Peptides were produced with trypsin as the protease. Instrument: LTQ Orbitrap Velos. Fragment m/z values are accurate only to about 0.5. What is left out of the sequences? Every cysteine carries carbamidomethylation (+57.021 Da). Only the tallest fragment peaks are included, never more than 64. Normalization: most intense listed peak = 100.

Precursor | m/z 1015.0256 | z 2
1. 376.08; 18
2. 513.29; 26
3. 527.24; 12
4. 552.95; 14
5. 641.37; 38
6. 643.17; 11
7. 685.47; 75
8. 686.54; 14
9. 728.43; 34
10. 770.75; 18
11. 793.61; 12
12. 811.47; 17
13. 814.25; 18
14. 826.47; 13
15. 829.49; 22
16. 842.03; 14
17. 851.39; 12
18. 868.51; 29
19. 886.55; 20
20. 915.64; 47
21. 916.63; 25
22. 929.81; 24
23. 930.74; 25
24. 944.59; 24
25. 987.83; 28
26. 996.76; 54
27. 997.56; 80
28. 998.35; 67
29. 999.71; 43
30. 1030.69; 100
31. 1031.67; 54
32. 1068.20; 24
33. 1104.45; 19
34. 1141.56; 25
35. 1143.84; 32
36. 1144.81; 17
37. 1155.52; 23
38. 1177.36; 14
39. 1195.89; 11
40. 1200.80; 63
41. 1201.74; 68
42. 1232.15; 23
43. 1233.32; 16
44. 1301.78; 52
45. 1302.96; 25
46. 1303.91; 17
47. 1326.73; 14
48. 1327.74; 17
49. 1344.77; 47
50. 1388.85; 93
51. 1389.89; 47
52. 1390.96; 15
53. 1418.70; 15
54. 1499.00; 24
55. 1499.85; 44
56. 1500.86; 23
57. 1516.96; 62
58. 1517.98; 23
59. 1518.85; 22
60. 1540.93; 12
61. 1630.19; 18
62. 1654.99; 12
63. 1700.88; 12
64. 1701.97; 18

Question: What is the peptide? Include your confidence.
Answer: AQEAIQSTGIDTEPVLSAAK
Probability correct: 0.99

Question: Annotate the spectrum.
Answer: y7 (685.47) | y9 (915.64) | y10 (1030.69) | y11 (1143.84) | y12 (1200.80) | y13 (1301.78) | y14 (1388.85) | y15 (1516.96) | y17 (1700.88) | b5 (513.29) | b6 (641.37) | b7 (728.43) | b8 (829.49) | b9 (886.55) | b10 (999.71) | b13 (1344.77) | b15 (1540.93) | y15-NH3 (1499.85) | b8-H2O (811.47) | b9-H2O (868.51) | b13-H2O (1326.73) | b13-NH3 (1327.74) | y7 M+1 (686.54) | y9 M+1 (916.63) | y10 M+1 (1031.67) | y11 M+1 (1144.81) | y13 M+1 (1302.96) | y14 M+1 (1389.89) | y15-NH3 M+1 (1500.86) | y15 M+1 (1517.98)